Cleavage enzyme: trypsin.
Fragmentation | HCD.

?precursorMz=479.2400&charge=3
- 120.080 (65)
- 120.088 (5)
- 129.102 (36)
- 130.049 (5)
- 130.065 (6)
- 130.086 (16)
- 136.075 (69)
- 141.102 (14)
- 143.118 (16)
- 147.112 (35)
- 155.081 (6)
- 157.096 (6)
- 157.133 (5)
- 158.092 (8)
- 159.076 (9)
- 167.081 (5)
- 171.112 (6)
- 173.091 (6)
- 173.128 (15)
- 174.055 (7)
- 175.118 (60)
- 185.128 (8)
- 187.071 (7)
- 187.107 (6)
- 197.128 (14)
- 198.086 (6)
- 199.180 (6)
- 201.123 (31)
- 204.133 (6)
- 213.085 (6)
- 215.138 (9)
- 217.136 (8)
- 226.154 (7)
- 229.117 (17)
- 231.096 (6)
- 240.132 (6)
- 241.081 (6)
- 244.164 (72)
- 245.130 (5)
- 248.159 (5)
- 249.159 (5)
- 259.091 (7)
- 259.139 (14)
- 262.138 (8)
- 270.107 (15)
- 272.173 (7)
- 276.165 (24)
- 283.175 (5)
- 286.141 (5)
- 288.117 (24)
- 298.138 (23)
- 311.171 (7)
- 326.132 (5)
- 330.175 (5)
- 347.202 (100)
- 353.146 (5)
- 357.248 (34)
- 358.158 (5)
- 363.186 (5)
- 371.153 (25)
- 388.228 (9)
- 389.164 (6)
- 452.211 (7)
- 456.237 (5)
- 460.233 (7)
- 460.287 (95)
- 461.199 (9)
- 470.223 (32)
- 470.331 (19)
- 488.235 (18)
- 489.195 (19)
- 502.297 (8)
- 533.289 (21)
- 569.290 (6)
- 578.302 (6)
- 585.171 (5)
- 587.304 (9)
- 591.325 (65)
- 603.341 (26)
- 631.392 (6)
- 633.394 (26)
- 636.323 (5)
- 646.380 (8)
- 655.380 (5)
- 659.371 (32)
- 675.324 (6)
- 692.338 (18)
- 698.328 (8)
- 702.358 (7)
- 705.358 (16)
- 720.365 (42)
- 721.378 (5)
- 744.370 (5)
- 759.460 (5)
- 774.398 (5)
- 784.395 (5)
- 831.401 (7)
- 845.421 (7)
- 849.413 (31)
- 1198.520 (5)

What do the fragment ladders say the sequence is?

The precursor appears at m/z 479.2400 with charge 3+; its neutral mass is 1434.698 Da.

Series: y; read from: C-terminus; start: water plus a proton (19.018):
y1 175.118: +156.100 = R
y2 276.165: +101.047 = T
y3 347.202: +71.037 = A
y4 460.287: +113.085 = L/I
y5 591.325: +131.038 = M
y6 720.365: +129.040 = E
y7 849.413: +129.048 = E
The whole peptide (MH+) lies 586.29 above the last y ion, matching residues not identified by this step

b ladder as read from the N-terminus, with a proton (1.007) as the base:
b2 159.076: +158.069 = maybe A + S, or G + T; order not shown
b3 288.117: +129.041 = E
b4 389.164: +101.047 = T
b5 488.235: +99.071 = V
b6 587.304: +99.069 = V

From these steps alone: (158.069 Da)ETVVEEMLATR. Each L may be isoleucine.

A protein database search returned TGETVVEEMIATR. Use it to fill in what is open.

158.069 = TG (calculated 158.069)
Whole peptide: calculated 1434.702 Da, measured 1434.698.

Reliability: near certain
Identified fragments: 158.092 [y1-NH3], 159.076 [b2], 175.118 [y1], 259.139 [y2-NH3], 270.107 [b3-H2O], 276.165 [y2], 288.117 [b3], 330.175 [y3-NH3], 347.202 [y3], 358.158 [int VEE], 371.153 [b4-H2O], 389.164 [b4], 460.287 [y4], 470.223 [b5-H2O], 488.235 [b5], 489.195 [int VEEM], 569.290 [b6-H2O], 587.304 [b6], 591.325 [y5], 698.328 [b7-H2O], 702.358 [y6-H2O], 720.365 [y6], 831.401 [y7-H2O], 849.413 [y7]